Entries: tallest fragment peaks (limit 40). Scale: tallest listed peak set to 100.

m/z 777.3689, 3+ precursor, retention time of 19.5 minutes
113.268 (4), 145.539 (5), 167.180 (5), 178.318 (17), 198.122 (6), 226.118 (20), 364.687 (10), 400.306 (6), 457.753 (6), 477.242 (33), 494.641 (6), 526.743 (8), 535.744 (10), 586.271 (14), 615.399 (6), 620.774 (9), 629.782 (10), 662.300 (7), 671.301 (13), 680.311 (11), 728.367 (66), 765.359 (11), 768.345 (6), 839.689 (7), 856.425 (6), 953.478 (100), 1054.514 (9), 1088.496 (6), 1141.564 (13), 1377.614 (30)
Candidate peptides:
* SSNRPSPSSSTTSTPQPGSSPQR	strong, 90%
Molecular formula: C92H152N32O39 | Mass error: -2.0 ppm | Intensity explained: 75% | Bonds covered: 6 of 22 | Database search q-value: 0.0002
Fragment ions:
- 728.367: y7
- 364.687: y7 2+
- 856.425: y8 +Q
- 953.478: y9 +P
- 477.242: y9 2+
- 1054.514: y10 +T
- 1141.564: y11 +S
- 1088.496: b11
- 1377.614: b14 +TST
- 535.744: b11-H2O 2+
- 586.271: b12-H2O 2+
- 629.782: b13-H2O 2+
- 680.311: b14-H2O 2+
- 198.122: int. PQ-CO
- 226.118: int. PQ

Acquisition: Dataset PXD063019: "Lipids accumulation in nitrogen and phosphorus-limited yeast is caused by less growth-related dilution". The study's record names Yarrowia lipolytica and Rhodotorula toruloides. The sample: strain: IFO0880; material: cells; method: label-free data-dependent acquisition, Orbitrap Fusion Lumos. Protein cleavage by trypsin. Fragmentation: HCD.